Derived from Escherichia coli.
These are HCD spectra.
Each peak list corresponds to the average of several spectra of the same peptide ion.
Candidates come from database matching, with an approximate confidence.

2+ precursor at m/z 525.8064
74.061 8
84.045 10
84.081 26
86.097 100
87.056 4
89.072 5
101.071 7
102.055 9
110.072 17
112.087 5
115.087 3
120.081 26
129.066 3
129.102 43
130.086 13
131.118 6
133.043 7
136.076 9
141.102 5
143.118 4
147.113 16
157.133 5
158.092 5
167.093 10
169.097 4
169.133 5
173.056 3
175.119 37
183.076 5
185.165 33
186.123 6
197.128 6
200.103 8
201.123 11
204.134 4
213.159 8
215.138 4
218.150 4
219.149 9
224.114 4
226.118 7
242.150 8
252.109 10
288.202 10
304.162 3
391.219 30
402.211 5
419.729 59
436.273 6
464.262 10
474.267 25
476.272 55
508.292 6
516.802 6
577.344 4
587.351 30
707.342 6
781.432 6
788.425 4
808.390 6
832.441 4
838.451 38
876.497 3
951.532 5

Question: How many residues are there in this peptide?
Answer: Peptide length = 9 residues.

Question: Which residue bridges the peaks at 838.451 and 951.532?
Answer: The gap amounts to 113.081; the matching residue is leucine or isoleucine (L/I) at residue mass 113.084.

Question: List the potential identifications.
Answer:
1. VLGH(+57.02)LGLER | very high, 99%

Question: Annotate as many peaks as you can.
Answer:
* 84.045 = E-H2O immonium
* 86.097 = L/I immonium
* 102.055 = E immonium
* 110.072 = H immonium
* 112.087 = R-NH3 immonium
* 158.092 = y1-NH3+
* 175.119 = y1+
* 185.165 = a2+
* 213.159 = b2+
* 224.114 = internal GH(+57.02)-CO
* 252.109 = internal GH(+57.02)
* 304.162 = y2+
* 391.219 = y6++
* 419.729 = y7++
* 436.273 = a4+
* 464.262 = b4+
* 474.267 = y4+
* 476.272 = y8++
* 516.802 = precursor-H2O++
* 577.344 = b5+
* 587.351 = y5+
* 781.432 = y6+
* 838.451 = y7+
* 876.497 = b8+
* 951.532 = y8+

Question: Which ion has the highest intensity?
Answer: The m/z 86.097 peak is L/I immonium, meaning the immonium ion of leucine or isoleucine.

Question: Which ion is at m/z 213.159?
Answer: m/z 213.159 is labelled b2+, which refers to the first 2 residues (VL), charge 1+.

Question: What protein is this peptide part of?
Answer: Large ribosomal subunit assembly factor BipA (bipA, P0DTT0), residues 254 to 262.

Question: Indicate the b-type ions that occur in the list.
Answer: b2, b4, b5 and b8.